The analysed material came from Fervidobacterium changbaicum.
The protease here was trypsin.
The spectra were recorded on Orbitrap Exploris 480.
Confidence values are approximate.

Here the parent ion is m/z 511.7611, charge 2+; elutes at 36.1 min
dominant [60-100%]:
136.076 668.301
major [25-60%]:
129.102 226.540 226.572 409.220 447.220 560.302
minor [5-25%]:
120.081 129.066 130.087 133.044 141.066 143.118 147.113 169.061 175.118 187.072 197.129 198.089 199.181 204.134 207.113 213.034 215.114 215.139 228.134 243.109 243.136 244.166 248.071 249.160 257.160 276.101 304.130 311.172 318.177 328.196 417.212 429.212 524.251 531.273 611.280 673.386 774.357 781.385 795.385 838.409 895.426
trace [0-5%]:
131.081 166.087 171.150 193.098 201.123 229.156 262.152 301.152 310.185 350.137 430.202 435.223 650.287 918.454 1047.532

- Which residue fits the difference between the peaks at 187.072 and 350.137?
  The gap amounts to 163.065; the matching residue is tyrosine (Y) at residue mass 163.063.

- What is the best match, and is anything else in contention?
  1. EGYLIENGK (confidence 99%)

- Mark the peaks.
  y1 at 147.113; y2 at 204.134; y3 at 318.177; y4 at 447.220; y5 at 560.302; y6 at 673.386; b2 at 187.072; b3 at 350.137; y1-H2O at 129.102; y1-NH3 at 130.087; y3-NH3 at 301.152; y4-H2O at 429.212; y6-H2O^2 at 328.196; b2-H2O at 169.061; imm. Y at 136.076